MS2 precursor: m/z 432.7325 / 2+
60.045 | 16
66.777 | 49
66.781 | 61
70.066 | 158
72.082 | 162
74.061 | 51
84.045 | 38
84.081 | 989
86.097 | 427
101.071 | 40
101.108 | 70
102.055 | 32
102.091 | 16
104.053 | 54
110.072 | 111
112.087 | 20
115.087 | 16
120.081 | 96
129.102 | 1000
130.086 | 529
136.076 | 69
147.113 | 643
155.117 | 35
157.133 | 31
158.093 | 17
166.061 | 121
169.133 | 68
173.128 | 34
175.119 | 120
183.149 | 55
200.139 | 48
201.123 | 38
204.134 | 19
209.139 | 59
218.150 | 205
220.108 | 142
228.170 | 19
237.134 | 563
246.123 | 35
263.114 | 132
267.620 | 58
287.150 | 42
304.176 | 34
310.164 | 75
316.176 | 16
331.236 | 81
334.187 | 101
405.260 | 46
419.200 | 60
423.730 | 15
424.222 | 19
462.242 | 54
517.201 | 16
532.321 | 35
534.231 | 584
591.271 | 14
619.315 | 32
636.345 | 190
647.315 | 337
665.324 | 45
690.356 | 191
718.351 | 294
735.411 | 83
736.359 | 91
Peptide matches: {"FRDDLAK": "99%"}
Molecular formula: C38H61N11O12
Precursor neutral mass: 863.450 Da
Residues whose order the peaks leave open: F1-R2
Explained peaks: 84.081 is imm. K-NH3, 86.097 is imm. L/I, 101.108 is imm. K, 112.087 is imm. R-NH3, 120.081 is imm. F, 129.102 is y1-H2O, 130.086 is y1-NH3, 147.113 is y1, 200.139 is y2-H2O, 201.123 is y2-NH3, 218.150 is y2, 267.620 is b4++, 287.150 is b2-NH3, 304.176 is b2, 331.236 is y3, 419.200 is b3, 423.730 is precursor-H2O++, 424.222 is precursor-NH3++, 517.201 is b4-NH3, 534.231 is b4, 647.315 is b5, 690.356 is a6, 718.351 is b6

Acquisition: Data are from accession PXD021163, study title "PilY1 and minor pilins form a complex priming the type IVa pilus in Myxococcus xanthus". The material is from Myxococcus xanthus DK 1622. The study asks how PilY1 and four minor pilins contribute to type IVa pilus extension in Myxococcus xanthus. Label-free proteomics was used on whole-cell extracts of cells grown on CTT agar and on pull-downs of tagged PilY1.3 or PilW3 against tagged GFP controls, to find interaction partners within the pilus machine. Conditions of this sample: strain: DK1622 derivative. The digest was prepared with trypsin. Spectrometer: Q Exactive.